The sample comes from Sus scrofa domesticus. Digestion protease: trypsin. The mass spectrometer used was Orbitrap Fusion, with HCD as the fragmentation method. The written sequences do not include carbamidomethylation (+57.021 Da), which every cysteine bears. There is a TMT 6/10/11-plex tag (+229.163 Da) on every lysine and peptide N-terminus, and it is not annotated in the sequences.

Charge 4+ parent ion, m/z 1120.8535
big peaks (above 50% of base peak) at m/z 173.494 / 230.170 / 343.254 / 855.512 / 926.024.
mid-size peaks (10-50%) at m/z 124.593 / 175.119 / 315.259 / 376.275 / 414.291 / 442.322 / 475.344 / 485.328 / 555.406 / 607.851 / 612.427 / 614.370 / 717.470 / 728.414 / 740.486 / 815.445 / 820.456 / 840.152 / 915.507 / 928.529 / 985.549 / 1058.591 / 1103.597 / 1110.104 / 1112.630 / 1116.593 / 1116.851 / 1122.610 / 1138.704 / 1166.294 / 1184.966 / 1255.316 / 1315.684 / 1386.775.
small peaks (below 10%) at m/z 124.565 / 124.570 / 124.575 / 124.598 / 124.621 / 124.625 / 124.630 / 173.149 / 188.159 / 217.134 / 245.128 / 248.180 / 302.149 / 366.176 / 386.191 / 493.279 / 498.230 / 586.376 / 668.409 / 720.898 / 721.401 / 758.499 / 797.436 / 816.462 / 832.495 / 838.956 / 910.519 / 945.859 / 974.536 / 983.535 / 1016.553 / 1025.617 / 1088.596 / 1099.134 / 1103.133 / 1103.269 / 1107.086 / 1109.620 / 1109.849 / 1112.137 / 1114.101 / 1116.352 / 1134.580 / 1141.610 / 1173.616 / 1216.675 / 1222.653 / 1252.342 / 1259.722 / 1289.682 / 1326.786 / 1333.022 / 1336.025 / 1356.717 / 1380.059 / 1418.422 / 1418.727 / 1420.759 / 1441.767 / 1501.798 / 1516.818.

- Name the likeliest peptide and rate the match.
  IAAENSIGMGPFVETTDALVIRDPITVPERPEDLEVK [near certain]

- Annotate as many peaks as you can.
  217.134 → internal PF-CO
230.170 → cleaved tag
245.128 → internal PF
302.149 → internal GPF
315.259 → a1
343.254 → b1
376.275 → y1
414.291 → b2
475.344 → y2
485.328 → b3
498.230 → internal RPED
586.376 → y3-H2O
607.851 → y8(2+)
614.370 → b4
717.470 → y4
720.898 → y10(2+)
721.401 → y10(2+) isotope
728.414 → b5
797.436 → b6-H2O
815.445 → b6
832.495 → y5
840.152 → y20(3+)
910.519 → b7-H2O
926.024 → y14(2+)
928.529 → b7
945.859 → y23(3+)
974.536 → y15-H2O(2+)
983.535 → y15(2+)
985.549 → b8
1058.591 → y7
1088.596 → a9
1103.269 → y27(3+)
1109.620 → y17-NH3(2+)
1116.352 → precursor-H2O(4+)
1116.593 → b9
1141.610 → b30(3+)
1173.616 → b10
1184.966 → y30(3+)
1222.653 → y31(3+)
1255.316 → b33(3+)
1259.722 → y20(2+)
1289.682 → y33(3+)
1315.684 → b23(2+)
1336.025 → b35(3+)
1380.059 → y36(3+)
1420.759 → b25(2+)